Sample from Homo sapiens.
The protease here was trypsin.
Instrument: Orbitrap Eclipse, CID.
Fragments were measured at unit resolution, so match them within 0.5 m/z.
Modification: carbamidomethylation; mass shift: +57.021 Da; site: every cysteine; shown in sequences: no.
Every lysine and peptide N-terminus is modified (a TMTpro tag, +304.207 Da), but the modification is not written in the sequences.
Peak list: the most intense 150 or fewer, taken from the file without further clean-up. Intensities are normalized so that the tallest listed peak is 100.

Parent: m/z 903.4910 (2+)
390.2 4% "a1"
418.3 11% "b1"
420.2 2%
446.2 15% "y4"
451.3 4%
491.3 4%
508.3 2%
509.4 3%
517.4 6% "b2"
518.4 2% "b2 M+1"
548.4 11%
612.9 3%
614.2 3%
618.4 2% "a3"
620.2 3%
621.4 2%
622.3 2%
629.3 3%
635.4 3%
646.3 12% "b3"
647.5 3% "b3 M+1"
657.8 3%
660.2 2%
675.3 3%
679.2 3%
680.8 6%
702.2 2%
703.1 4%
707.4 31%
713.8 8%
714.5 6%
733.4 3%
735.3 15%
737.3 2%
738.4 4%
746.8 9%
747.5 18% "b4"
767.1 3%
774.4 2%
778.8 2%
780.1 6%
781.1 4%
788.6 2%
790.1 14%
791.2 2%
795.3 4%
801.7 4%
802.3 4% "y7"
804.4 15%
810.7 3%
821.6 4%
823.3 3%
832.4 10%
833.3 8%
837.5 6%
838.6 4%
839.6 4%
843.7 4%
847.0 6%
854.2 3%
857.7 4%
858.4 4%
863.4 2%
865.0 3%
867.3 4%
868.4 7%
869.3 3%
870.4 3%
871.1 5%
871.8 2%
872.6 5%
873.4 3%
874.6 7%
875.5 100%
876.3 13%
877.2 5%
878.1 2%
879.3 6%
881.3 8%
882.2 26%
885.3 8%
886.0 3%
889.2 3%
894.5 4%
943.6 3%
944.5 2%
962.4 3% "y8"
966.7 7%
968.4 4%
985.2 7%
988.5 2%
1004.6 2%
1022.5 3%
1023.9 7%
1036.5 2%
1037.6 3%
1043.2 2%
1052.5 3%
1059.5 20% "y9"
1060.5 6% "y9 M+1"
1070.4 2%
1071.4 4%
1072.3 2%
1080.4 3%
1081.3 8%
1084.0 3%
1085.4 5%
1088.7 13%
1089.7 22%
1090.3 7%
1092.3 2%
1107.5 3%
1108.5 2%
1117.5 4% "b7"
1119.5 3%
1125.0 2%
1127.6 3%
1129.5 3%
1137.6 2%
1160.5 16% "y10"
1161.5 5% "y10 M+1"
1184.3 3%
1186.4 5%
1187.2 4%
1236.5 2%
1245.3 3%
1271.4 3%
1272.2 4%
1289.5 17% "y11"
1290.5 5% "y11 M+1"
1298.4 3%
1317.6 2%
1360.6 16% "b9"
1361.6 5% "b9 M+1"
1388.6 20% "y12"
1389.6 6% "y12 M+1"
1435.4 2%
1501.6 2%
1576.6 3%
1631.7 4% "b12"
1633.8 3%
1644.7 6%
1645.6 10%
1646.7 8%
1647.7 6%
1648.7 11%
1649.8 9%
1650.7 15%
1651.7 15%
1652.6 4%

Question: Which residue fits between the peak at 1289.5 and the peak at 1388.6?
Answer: For a gap of 99.1, the match is valine (V), with residue mass 99.1.

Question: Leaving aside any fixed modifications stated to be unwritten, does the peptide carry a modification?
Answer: No modifications to list.

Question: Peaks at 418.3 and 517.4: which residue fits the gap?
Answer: A residue mass of 99.1, that of valine (V), matches the observed gap of 99.1.

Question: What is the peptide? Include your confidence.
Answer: LVETPCIQDSLAR 99%

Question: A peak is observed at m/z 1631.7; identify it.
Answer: m/z 1631.7 = b12; the first 12 residues (LVETPCIQDSLA), charge 1+.